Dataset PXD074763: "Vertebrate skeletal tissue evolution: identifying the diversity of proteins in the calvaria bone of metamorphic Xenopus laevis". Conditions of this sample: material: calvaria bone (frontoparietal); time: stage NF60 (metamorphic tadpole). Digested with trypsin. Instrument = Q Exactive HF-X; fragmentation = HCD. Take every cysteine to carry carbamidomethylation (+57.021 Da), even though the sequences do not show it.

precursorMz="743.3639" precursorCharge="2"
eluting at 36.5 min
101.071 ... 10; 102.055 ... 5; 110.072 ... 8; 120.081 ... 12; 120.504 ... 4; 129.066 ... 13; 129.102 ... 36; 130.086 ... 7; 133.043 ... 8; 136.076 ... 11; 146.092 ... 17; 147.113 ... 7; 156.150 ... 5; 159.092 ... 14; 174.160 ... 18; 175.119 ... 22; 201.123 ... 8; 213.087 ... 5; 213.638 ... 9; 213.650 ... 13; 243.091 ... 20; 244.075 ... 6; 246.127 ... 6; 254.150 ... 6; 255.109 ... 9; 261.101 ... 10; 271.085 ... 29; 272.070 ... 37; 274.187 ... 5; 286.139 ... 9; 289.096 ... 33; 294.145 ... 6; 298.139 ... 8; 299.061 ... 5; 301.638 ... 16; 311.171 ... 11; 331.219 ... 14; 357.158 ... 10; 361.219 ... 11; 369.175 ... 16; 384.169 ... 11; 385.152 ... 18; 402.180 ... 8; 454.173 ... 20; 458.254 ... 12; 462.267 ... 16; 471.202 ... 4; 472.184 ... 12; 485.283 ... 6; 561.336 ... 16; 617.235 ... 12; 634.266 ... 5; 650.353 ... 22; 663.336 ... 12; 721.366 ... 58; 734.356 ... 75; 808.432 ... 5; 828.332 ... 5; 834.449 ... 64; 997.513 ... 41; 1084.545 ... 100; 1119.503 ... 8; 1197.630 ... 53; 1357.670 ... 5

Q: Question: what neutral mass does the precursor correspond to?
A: By the relation M = (m/z − 1.00728) × 2, M is 1484.713 Da.

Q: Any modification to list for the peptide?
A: The answer is no.

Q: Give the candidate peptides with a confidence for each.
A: QCISYLCVTSVR, 99%

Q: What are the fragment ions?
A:
m/z 101.071: a1
m/z 133.043: immonium C(cam)
m/z 136.076: immonium Y
m/z 175.119: y1
m/z 201.123: int IS
m/z 261.101: a2
m/z 271.085: b2-H2O
m/z 272.070: b2-NH3
m/z 274.187: y2
m/z 289.096: b2
m/z 361.219: y3
m/z 384.169: b3-H2O
m/z 385.152: b3-NH3
m/z 402.180: b3
m/z 462.267: y4
m/z 471.202: b4-H2O
m/z 472.184: b4-NH3
m/z 561.336: y5
m/z 634.266: b5-H2O
m/z 721.366: y6
m/z 734.356: parent-H2O++
m/z 834.449: y7
m/z 997.513: y8
m/z 1084.545: y9
m/z 1197.630: y10
m/z 1357.670: y11

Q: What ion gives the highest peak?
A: m/z 1084.545 corresponds to y9, i.e. the last 9 residues (SYLCVTSVR), charge 1+.